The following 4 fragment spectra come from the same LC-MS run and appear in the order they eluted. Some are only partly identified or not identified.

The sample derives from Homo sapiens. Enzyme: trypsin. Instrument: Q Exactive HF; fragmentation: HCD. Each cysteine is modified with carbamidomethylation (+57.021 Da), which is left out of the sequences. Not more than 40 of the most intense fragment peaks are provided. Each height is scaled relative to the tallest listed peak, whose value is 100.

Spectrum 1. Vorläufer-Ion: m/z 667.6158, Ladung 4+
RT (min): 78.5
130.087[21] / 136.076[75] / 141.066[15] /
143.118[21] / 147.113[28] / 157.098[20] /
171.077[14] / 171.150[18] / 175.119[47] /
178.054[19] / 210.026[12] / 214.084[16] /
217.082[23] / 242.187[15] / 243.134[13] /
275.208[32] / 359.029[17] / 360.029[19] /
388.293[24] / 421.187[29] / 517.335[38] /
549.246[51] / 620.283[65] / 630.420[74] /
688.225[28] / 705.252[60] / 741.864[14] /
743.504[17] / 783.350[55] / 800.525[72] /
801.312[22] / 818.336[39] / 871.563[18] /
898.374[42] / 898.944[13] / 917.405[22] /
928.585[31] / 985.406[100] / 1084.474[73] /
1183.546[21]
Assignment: (+43.01)-IVSRPEELREDDVGTGAGLLEIKK
Confidence in the match: low, 40%
Identified fragments: 130.087 y1-NH3; 147.113 y1; 157.098 b1; 275.208 y2; 388.293 y3; 517.335 y4; 630.420 y5; 741.864 b12++; 743.504 y6; 800.525 y7; 871.563 y8; 898.944 b16++; 928.585 y9

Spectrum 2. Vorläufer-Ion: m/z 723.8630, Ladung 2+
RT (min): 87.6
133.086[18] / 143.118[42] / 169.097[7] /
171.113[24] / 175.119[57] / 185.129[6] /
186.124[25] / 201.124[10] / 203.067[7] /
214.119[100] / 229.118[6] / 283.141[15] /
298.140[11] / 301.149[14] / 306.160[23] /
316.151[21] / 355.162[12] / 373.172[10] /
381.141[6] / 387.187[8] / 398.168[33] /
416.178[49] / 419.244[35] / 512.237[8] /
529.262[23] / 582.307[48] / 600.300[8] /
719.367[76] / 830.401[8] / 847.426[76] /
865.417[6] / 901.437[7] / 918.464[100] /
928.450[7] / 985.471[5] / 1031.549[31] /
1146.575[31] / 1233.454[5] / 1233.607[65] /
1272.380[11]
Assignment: (+43.01)-GISDLAQHYLMR
Confidence in the match: high, 85%
Mods: carbamylation on the N-terminus | Calculated monoisotopic mass: 1445.7085 Da | Precursor mass error: +2.0 ppm | Organism: Homo sapiens
Identified fragments: 175.119 y1; 185.129 int LA; 186.124 a2; 201.124 int IS; 203.067 int SD; 214.119 b2; 229.118 int DL; 283.141 b3-H2O; 298.140 int ISD-H2O; 301.149 b3; 306.160 y2; 316.151 int ISD; 387.187 int SDLA; 398.168 b4-H2O; 416.178 b4; 419.244 y3; 529.262 b5; 582.307 y4; 600.300 b6; 719.367 y5; 830.401 y6-NH3; 847.426 y6; 865.417 b8; 901.437 y7-NH3; 918.464 y7; 1031.549 y8; 1146.575 y9; 1233.607 y10

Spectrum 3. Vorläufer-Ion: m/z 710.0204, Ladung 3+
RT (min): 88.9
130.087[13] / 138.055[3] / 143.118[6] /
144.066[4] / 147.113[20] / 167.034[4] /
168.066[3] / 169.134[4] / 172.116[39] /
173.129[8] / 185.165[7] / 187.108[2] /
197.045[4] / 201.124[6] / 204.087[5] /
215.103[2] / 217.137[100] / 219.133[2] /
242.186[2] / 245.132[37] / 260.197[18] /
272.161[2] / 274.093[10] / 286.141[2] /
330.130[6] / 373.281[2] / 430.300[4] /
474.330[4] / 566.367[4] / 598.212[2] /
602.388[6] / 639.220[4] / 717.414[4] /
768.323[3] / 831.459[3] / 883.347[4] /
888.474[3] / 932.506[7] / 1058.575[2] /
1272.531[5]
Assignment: MLVDDIGDVTITNDGATILK plus an aluminium ion in place of three protons (+23.958 Da), site not determined
Confidence in the match: high, 90%
Organism: Homo sapiens
Identified fragments: 130.087 y1-NH3; 147.113 y1; 173.129 int VT-CO; 187.108 int DV-CO; 201.124 int VT; 215.103 int DV; 217.137 a2; 242.186 y2-H2O; 245.132 b2; 260.197 y2; 286.141 int DIG; 373.281 y3; 474.330 y4; 598.212 b5; 602.388 y6; 717.414 y7; 768.323 b7; 831.459 y8; 883.347 b8; 932.506 y9

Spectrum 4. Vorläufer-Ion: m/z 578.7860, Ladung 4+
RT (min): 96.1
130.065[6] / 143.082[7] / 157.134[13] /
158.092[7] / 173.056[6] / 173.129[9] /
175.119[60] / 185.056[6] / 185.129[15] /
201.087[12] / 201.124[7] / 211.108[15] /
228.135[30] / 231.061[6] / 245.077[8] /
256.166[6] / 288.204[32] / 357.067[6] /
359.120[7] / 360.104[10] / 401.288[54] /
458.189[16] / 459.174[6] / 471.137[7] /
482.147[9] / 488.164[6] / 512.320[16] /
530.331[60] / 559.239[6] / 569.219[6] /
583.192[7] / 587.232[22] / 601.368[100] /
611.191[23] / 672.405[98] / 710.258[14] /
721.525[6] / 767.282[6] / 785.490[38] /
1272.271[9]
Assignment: VQDDEVGDGTTSVTVLAAELLR plus an aluminium ion in place of three protons (+23.958 Da), site not determined
Confidence in the match: high, 90%
Organism: Homo sapiens
Identified fragments: 143.082 int AA; 157.134 int LA-CO; 158.092 y1-NH3; 173.056 int GD; 173.129 int VT-CO; 175.119 y1; 185.129 int LA; 201.087 int AE; 201.124 int VT; 211.108 b2-NH3; 228.135 b2; 231.061 int DD; 256.166 int LAA; 288.204 y2; 359.120 int QDD; 401.288 y3; 458.189 b4; 512.320 y4-H2O; 530.331 y4; 583.192 a5; 601.368 y5; 611.191 b5; 672.405 y6; 710.258 b6; 767.282 b7; 785.490 y7